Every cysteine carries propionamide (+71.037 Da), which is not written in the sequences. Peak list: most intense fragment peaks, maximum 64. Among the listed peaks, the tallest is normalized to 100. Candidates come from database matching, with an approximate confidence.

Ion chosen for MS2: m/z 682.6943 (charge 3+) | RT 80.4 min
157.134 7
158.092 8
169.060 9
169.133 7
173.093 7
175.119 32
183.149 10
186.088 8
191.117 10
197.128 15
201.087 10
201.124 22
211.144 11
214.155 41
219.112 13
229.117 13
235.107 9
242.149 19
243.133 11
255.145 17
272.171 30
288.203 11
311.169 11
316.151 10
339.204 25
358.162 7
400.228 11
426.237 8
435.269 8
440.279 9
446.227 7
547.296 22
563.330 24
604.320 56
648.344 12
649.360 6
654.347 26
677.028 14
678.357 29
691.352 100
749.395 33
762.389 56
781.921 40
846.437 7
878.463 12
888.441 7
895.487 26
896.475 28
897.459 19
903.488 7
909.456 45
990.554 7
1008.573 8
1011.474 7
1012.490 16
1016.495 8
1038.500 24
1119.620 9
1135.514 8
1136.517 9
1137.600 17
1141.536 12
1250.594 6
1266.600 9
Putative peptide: QIPLQSLDLEFASGFQPR
ID confidence: 0.99
Formula: C93H144N24O28
Monoisotopic mass: 2045.0582 Da
Matched intensity: 62%
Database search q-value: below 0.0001
Protein's organism: Bos taurus
Residues the ladder does not order: Q1-I2, L4-L7
Fragment matches:
- 158.092: y1-17
- 175.119: y1
- 183.149: int IP-28
- 191.117: int FA-28
- 201.124: int SL
- 211.144: int IP
- 214.155: a2
- 219.112: int FA
- 229.117: int LD
- 242.149: b2
- 243.133: int LE
- 255.145: y2-17
- 272.171: y2
- 316.151: int SLD
- 339.204: b3
- 358.162: int DLE
- 400.228: y3
- 426.237: int PLQS
- 446.227: y8-18^2+
- 547.296: y4
- 604.320: y5
- 649.360: b6-18
- 654.347: int PLQSLD
- 691.352: y6
- 762.389: y7
- 878.463: b8-17
- 895.487: b8
- 909.456: y8
- 990.554: b9-18
- 1008.573: b9
- 1038.500: y9
- 1266.600: y11
Probably mixed in: GQNDLM[Oxidation]GTAEDFADQFLR, charge 3, m/z 681.97; its peaks: b2 186.088, y2 288.203, y3 435.269, y4 563.330, y5 678.357, y6 749.395

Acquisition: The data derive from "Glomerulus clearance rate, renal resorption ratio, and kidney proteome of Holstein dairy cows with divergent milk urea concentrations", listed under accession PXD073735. Biological source: Bos taurus. Sample conditions: strain: German Holstein; material: kidney cortex and medulla; medium: total mixed ration, 15% crude protein. Digestion of the proteins employed trypsin. Spectra were acquired on Q Exactive HF.